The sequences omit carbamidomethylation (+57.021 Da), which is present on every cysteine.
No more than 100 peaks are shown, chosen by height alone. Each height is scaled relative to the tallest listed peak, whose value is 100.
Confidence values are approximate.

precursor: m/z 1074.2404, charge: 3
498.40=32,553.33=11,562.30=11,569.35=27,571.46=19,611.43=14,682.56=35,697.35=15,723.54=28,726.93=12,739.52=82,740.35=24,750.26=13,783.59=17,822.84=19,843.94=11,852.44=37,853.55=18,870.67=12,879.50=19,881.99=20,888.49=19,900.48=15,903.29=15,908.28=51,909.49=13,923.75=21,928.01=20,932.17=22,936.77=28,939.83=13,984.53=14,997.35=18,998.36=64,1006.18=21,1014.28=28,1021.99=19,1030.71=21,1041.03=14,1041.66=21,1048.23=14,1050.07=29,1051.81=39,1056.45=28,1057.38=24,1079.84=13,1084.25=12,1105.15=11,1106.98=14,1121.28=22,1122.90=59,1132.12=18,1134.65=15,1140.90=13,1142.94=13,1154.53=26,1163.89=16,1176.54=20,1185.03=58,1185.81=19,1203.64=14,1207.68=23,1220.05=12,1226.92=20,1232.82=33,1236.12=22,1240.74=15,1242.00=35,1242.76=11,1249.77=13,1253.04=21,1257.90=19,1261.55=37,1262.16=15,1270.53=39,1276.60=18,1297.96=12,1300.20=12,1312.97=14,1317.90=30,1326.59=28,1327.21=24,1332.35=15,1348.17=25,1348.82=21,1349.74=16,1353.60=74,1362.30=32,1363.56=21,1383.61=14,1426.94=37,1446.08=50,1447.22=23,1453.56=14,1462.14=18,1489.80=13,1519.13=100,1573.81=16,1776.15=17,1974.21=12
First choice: YDATWADLPTK(+8)FEAGTPLIAQAIGLAEAIR(+10) (prob. 99%)
Modifications: a heavy SILAC label on K11 and a heavy SILAC label on R30
Intensity explained: 44%
Protein match: Probable cysteine desulfurase (csd, P63518)
Residues: 265-294
Order taken from the database: Y1-T10, K11-T16, A28-I29
Matched peaks:
  1519.13 b29^2
  739.52 y7
  1353.60 b26-H2O^2
  1122.90 y11
  1185.03 b22^2
  1446.08 y14
  1270.53 b24^2
  1051.81 y10
  852.44 y8
  1261.55 b24-H2O^2
  1426.94 b27^2
  682.56 y6
  1242.00 b23^2
  1232.82 b23-H2O^2
  1362.30 b26^2
  498.40 y4
  1050.07 b19^2
  569.35 y5
  740.35 y7 isotope
  1447.22 y14 isotope
  923.75 y9
  1348.82 y13
  888.49 b16^2
  853.55 y8 isotope
  1776.15 b16
  1349.74 y13 isotope
  1134.65 b10
  1453.56 b28-H2O^2
  1140.90 b21-H2O^2

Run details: The sample was obtained from Staphylococcus aureus subsp. aureus str. Newman. The peptides come from proteins digested with trypsin. Fragmentation was done with CID. The fragment scans are low resolution (about ±0.5 m/z).